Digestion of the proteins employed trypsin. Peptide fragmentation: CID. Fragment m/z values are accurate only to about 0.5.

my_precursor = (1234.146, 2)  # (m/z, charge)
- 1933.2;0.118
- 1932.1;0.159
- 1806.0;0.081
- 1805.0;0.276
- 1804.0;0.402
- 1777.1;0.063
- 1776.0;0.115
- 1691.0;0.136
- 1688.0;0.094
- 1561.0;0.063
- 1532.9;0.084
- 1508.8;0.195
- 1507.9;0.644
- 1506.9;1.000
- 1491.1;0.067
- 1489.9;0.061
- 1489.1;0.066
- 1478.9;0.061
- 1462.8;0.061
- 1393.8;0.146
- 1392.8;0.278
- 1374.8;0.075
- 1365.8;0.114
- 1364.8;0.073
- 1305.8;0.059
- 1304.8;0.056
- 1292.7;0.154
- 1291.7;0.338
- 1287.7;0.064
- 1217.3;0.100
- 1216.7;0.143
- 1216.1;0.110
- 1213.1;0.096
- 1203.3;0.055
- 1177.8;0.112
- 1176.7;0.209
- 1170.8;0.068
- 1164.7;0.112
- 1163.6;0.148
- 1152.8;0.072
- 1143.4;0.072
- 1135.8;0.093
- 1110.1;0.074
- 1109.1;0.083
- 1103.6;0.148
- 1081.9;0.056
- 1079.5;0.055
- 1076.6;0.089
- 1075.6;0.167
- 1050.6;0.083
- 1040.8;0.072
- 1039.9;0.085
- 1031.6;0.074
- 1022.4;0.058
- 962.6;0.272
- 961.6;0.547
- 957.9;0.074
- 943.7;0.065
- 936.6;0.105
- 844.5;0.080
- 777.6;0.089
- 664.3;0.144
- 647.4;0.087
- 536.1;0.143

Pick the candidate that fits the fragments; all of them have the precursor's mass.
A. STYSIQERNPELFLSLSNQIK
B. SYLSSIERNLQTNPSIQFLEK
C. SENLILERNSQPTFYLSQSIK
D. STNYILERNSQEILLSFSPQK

The answer is SYLSSIERNLQTNPSIQFLEK, option B. Counting the matched b and y ions gives 5 for A, 20 for B, 0 for C and 2 for D.

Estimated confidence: firm, 99%
Peak annotations: 647.4 is y5-17 | 664.3 is y5 | 777.6 is y6 | 844.5 is y14^2 | 936.6 is b8 | 961.6 is y8 | 962.6 is y8 13C | 1022.4 is a9 | 1050.6 is b9 | 1075.6 is y9 | 1076.6 is y9 13C | 1109.1 is y19^2 | 1163.6 is b10 | 1164.7 is b10 13C | 1176.7 is y10 | 1177.8 is y10 13C | 1287.7 is y11-17 | 1291.7 is b11 | 1292.7 is b11 13C | 1304.8 is y11 | 1364.8 is a12 | 1374.8 is b12-18 | 1392.8 is b12 | 1393.8 is b12 13C | 1506.9 is b13 | 1507.9 is b13 13C | 1688.0 is y14 | 1691.0 is b15 | 1776.0 is a16 | 1804.0 is b16 | 1805.0 is b16 13C | 1932.1 is b17 | 1933.2 is b17 13C